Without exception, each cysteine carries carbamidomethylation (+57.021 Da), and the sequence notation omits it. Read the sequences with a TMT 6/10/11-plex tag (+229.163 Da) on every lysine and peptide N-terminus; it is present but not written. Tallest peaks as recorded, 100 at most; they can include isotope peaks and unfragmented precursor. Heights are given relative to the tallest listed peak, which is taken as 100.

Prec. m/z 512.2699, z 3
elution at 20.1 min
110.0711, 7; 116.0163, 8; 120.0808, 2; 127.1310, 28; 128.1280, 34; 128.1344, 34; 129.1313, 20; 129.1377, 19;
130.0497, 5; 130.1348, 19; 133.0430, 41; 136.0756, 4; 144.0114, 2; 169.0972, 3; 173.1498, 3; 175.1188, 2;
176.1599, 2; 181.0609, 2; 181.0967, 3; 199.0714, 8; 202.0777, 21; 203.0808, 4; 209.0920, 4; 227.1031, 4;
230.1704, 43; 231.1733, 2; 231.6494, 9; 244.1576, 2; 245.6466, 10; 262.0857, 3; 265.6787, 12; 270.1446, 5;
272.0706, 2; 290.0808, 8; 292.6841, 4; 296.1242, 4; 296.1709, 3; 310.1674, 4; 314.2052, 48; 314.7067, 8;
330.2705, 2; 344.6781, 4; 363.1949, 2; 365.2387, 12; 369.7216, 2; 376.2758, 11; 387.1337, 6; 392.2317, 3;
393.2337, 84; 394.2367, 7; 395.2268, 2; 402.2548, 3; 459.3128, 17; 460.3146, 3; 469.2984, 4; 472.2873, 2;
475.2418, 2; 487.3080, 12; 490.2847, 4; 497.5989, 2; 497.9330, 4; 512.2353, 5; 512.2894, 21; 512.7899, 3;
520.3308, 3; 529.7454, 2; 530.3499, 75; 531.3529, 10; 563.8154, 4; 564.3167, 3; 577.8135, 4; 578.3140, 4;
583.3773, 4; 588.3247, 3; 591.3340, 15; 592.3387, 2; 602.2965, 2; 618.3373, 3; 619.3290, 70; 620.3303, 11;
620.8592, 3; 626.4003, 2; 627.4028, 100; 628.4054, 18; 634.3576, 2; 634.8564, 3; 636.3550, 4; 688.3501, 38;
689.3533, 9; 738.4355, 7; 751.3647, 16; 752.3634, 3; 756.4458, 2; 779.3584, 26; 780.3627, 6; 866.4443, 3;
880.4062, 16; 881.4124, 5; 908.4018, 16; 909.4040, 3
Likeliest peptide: YPECEPAT(-h2o)K
Assignment confidence: strong, 85%
Other contenders: none of these - very weak, 15%
Modified residues: dehydration on T8 | Molecular formula: C63[13C]8H109N13[15N]2O20S | Calculated mass: 1533.7903 Da | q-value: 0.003 | Stretches of unproven order: none
Marked peaks: 127.1310 (tag reporter), 128.1280 (tag reporter), 128.1344 (tag reporter), 129.1313 (tag reporter), 129.1377 (tag reporter), 130.1348 (tag reporter), 133.0430 (imm. C(cam)), 136.0756 (imm. Y), 169.0972 (internal-PA), 209.0920 (internal-PE-H2O), 227.1031 (internal-PE), 230.1704 (tag ion), 231.1733 (tag ion isotope), 262.0857 (internal-EC-CO), 265.6787 (y3 2+), 272.0706 (internal-EC-H2O), 290.0808 (internal-EC), 314.2052 (y4 2+), 314.7067 (y4 2+ isotope), 365.2387 (a1), 369.7216 (y5-H2O 2+), 376.2758 (y1), 387.1337 (internal-PEC), 393.2337 (b1), 394.2367 (b1 isotope), 459.3128 (y2), 460.3146 (y2 isotope), 490.2847 (b2), 530.3499 (y3), 531.3529 (y3 isotope), 591.3340 (a3), 592.3387 (a3 isotope), 619.3290 (b3), 620.3303 (b3 isotope), 627.4028 (y4), 628.4054 (y4 isotope), 738.4355 (y5-H2O), 751.3647 (a4), 752.3634 (a4 isotope), 756.4458 (y5), 779.3584 (b4), 780.3627 (b4 isotope), 880.4062 (a5), 881.4124 (a5 isotope), 908.4018 (b5), 909.4040 (b5 isotope)

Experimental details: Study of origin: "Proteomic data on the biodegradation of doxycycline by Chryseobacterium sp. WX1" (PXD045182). The analysed material came from Chryseobacterium sp. P567. Sample details: strain: WX1; material: cells; time: 24 h; medium: doxycycline degradation medium. Digestion was done with trypsin. How were the spectra acquired? On Orbitrap Exploris 480, using HCD.